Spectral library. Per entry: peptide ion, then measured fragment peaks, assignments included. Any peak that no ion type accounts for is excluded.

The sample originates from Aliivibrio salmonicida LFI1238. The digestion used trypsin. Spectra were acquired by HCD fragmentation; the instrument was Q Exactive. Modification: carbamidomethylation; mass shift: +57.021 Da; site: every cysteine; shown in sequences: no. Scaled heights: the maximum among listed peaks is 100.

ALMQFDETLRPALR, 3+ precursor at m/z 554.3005
120.081		95 (Imm-F)
157.133		100 (a2)
175.119		40 (y1)
185.128		46 (b2)
260.106		25 (int MQ)
413.766		16 (y7^2+)
456.293		28 (y4)
478.288		50 (y8^2+)
535.801		23 (y9^2+)
595.367		5 (y5-NH3)
609.335		87 (y10^2+)
664.359		15 (y11-H2O^2+)
664.853		42 (y11-NH3^2+)
673.364		51 (y11^2+)
738.884		97 (y12^2+)
809.498		8 (y7-NH3)
1053.567		6 (y9-NH3)
1200.639		7 (y10-NH3)
Assignment confidence: very strong, 99%

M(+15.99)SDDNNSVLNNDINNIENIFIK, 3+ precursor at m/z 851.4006
235.075		31 (b2)
260.197		40 (y2)
342.178		31 (int LNN)
343.161		35 (int NDI)
344.120		57 (int DNN)
357.175		40 (int NIE)
375.203		74 (int NIF)
407.265		100 (y3)
457.204		51 (int LNND)
520.350		25 (y4)
634.392		43 (y5)
693.214		23 (b6)
762.232		30 (b7-H2O)
763.434		93 (y6)
861.304		23 (b8-H2O)
862.291		31 (b8-NH3)
876.518		34 (y7)
990.561		34 (y8)
1087.578		24 (y9-NH3)
1104.605		96 (y9)
1217.692		22 (y10)
Assignment confidence: very strong, 99%

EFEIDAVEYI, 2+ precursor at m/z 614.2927
86.097		68 (Imm-L/I)
102.055		16 (a1)
120.081		14 (Imm-F)
132.102		26 (y1)
136.076		100 (Imm-Y)
143.118		7 (int AV-CO)
159.076		2 (int DA-CO)
171.113		4 (int AV)
187.071		4 (int DA)
201.123		3 (int ID-CO)
215.139		1 (int EI-CO)
225.123		2 (int EI-H2O)
229.118		7 (int ID)
243.134		1 (int EI)
249.123		6 (a2)
259.107		7 (b2-H2O)
265.118		5 (int EY-CO)
275.102		1 (int EY-H2O)
277.118		8 (b2)
286.139		4 (int DAV)
293.113		2 (int EY)
295.165		18 (y2)
300.155		6 (int IDA)
340.150		3 (int EID-H2O)
358.160		3 (int EID)
388.149		7 (b3-H2O)
406.160		4 (b3)
415.181		3 (int DAVE)
429.197		2 (int EIDA)
501.234		2 (b4-H2O)
505.229		2 (int FEID)
616.261		4 (b5-H2O)
687.298		2 (b6-H2O)
705.307		2 (b6)
Assignment confidence: very strong, 99%

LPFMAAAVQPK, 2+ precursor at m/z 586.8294
84.045		8 (Imm-Q-NH3)
84.081		16 (Imm-K-NH3)
86.097		59 (Imm-L/I)
101.071		11 (Imm-Q)
104.053		5 (Imm-M)
120.081		60 (Imm-F)
129.102		22 (y1-H2O)
130.086		6 (y1-NH3)
143.082		4 (int AA)
143.118		10 (int AV-CO)
147.113		16 (y1)
171.113		14 (int AV)
183.149		57 (a2)
203.085		4 (int MA)
211.144		63 (b2)
214.119		11 (int AAA)
217.133		100 (int PF-CO)
226.155		17 (y2-H2O)
228.134		9 (int VQ)
242.150		5 (int AAV)
244.165		93 (y2)
245.128		86 (int PF)
251.121		21 (int FM-CO)
274.121		7 (int MAA)
279.116		9 (int FM)
313.186		11 (int AAAV)
340.202		3 (b3-H2O)
345.159		10 (int MAAA)
350.153		5 (int FMA)
354.213		18 (y3-H2O)
355.197		27 (y3-NH3)
358.212		24 (b3)
372.224		12 (y3)
376.169		27 (int PFM)
421.189		4 (int FMAA)
447.206		16 (int PFMA)
461.257		4 (a4)
471.292		11 (y4)
489.252		5 (b4)
518.244		8 (int PFMAA)
530.286		25 (y10^2+)
542.329		18 (y5)
589.279		11 (int PFMAAA)
613.366		32 (y6)
684.403		50 (y7)
702.365		4 (b7)
815.444		47 (y8)
962.512		25 (y9)
Assignment confidence: very strong, 99%

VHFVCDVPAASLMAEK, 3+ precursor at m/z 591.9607
129.102		76 (y1-H2O)
130.086		16 (y1-NH3)
133.043		12 (Imm-C(cam))
141.102		51 (int PA-CO)
147.113		29 (y1)
169.097		49 (int PA)
173.128		9 (int SL-CO)
183.113		16 (int SL-H2O)
201.123		9 (int SL)
209.139		8 (a2)
237.134		77 (b2)
240.134		31 (int PAA)
258.144		16 (y2-H2O)
276.065		22 (int CD)
276.155		13 (y2)
285.134		13 (int HF)
327.166		14 (int PAAS)
347.192		24 (y3)
366.192		11 (b3-H2O)
375.133		9 (int VCD)
379.668		8 (b6^2+)
384.203		100 (b3)
440.249		10 (int PAASL)
459.241		54 (y9^2+)
478.233		31 (y4)
483.271		38 (b4)
522.201		18 (int FVCD)
643.299		12 (b5)
678.348		26 (y6)
749.385		49 (y7)
758.328		91 (b6)
820.422		45 (y8)
829.402		15 (a7)
857.395		29 (b7)
917.476		75 (y9)
Assignment confidence: very strong, 99%